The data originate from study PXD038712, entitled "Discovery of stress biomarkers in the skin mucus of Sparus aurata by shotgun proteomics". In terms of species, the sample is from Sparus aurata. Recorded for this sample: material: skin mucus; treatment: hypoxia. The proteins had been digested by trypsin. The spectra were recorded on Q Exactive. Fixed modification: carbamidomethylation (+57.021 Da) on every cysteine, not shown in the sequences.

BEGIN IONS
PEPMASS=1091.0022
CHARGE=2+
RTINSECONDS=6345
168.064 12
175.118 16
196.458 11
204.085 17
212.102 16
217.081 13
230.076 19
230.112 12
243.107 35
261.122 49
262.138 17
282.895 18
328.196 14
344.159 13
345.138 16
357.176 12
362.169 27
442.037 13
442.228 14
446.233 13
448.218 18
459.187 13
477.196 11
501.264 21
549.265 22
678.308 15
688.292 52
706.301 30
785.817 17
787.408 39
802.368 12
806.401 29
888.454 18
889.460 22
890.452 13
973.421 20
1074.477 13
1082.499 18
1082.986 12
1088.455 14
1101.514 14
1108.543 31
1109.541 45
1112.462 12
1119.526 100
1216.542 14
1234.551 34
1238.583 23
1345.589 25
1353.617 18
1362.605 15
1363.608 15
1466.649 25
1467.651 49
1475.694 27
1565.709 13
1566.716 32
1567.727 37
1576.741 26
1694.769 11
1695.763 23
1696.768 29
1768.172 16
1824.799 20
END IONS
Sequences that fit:
1. (+42.01)-AFTDQTLQDPTDKETWDK - 0.99
Modifications: acetylation on the N-terminus
Elemental formula: C95H141N23O36
Theoretical neutral mass: 2179.9910 Da
Intensity explained: 46%
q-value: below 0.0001
Protein match: Conserved oligomeric Golgi complex subunit 3 (COG3, A0A671TR37)
Position in protein: 2-19
Precursor neutral mass: 2179.990 Da
Order not fixed by the main ion series: A1-F2, P10-D12, D17-K18
Fragment annotation: 1119.526 is y9; 688.292 is b6-H2O; 261.122 is b2; 1234.551 is y10; 706.301 is b6; 806.401 is y6; 362.169 is b3; 1475.694 is y12; 1576.741 is y13; 1345.589 is y11-NH3; 549.265 is y4; 448.218 is y3; 262.138 is y2; 345.138 is int. TDQ; 212.102 is int. QT-H2O; 1363.608 is y11 M+1; 1362.605 is y11; 678.308 is y5; 1216.542 is y10-H2O; 1101.514 is y9-H2O; 442.228 is int. PTDK; 217.081 is int. TD; 344.159 is b3-H2O; 459.187 is b4-H2O; 230.112 is int. QT; 357.176 is int. LQD; 477.196 is b4